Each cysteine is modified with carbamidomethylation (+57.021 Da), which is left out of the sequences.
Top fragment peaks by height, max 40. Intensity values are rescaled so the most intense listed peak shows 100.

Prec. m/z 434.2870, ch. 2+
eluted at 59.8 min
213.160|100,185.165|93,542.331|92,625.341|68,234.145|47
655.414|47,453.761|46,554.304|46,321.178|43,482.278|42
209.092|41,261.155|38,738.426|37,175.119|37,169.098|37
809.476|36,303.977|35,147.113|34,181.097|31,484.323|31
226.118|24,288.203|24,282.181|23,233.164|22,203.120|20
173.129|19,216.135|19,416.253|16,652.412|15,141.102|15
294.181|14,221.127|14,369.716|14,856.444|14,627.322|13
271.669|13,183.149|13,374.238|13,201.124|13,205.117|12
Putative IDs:
- VLLPAINK - 99%
Formula: C41H74N10O10 | Theoretical neutral mass: 866.5589 Da | Matched intensity: 35% | Bonds covered: 5 of 7 | From protein: HEAT repeat-containing protein 1 (HEATR1, F1MDU9) | Position in protein: 1822-1829 | Taxon: Bos taurus | Precursor neutral mass: 866.559 Da | Residues whose order the peaks leave open: V1-L2, P4-A5
Explained peaks:
213.160|100 b2,185.165|93 a2,542.331|92 y5,625.341|68 ?,234.145|47 ?
655.414|47 y6,453.761|46 ?,554.304|46 ?,321.178|43 ?,482.278|42 ?
209.092|41 ?,261.155|38 y2,738.426|37 ?,175.119|37 ?,169.098|37 ?
809.476|36 ?,303.977|35 ?,147.113|34 y1,181.097|31 ?,484.323|31 ?
226.118|24 ?,288.203|24 ?,282.181|23 internal LPA,233.164|22 ?,203.120|20 ?
173.129|19 ?,216.135|19 ?,416.253|16 ?,652.412|15 ?,141.102|15 ?
294.181|14 ?,221.127|14 ?,369.716|14 ?,856.444|14 ?,627.322|13 ?
271.669|13 y5++,183.149|13 ?,374.238|13 y3,201.124|13 ?,205.117|12 ?

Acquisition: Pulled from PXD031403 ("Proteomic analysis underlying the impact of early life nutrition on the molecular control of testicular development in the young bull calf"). Species of origin: Bos taurus. The sample: material: testes parenchyma. Digested with trypsin. Which instrument and fragmentation? Q Exactive and HCD.